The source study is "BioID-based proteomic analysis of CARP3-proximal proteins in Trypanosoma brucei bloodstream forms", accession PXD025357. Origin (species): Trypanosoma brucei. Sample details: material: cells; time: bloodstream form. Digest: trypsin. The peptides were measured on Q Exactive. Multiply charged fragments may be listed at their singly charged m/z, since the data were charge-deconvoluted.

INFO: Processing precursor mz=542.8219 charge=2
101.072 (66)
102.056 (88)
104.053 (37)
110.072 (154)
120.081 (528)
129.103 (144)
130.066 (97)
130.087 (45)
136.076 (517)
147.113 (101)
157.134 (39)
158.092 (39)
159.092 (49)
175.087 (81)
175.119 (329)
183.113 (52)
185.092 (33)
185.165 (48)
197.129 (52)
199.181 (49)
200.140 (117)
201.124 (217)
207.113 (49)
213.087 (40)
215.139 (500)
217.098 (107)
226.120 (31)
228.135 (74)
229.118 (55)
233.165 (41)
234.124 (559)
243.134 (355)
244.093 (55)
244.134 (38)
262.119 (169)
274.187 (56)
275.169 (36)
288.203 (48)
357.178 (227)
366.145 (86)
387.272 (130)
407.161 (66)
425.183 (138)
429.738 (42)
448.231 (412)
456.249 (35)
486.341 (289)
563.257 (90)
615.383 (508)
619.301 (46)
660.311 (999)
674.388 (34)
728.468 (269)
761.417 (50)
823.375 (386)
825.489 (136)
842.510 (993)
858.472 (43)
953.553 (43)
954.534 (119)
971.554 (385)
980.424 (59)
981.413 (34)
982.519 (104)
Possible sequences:
- IENLEVIVR	0.99
Modified residues: none
Elemental formula: C48H85N13O15
Explained intensity: 46%
Backbone bonds with an ion: 8 of 8
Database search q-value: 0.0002
Protein match: Aminopeptidase P1, putative (Tb03.30P12.1110, Q57ZA2)
Residues: 527-535
Taxon: Trypanosoma brucei
Observed mass: 1083.629 Da
Order not fixed by the main ion series: none
Ions assigned: E immonium (102.06), y1-NH3 (158.09), y1 (175.12), int. NL-CO (200.14), int. EV-CO (201.12), a2 (215.14), int. NL (228.14), int. EV (229.12), b2 (243.13), int. EN (244.09), y2 (274.19), b3 (357.18), y3 (387.27), int. NLEV (456.25), y4 (486.34), y5 (615.38), y6 (728.47), y7-NH3 (825.49), y7 (842.51), y8-NH3 (954.53), y8 (971.55)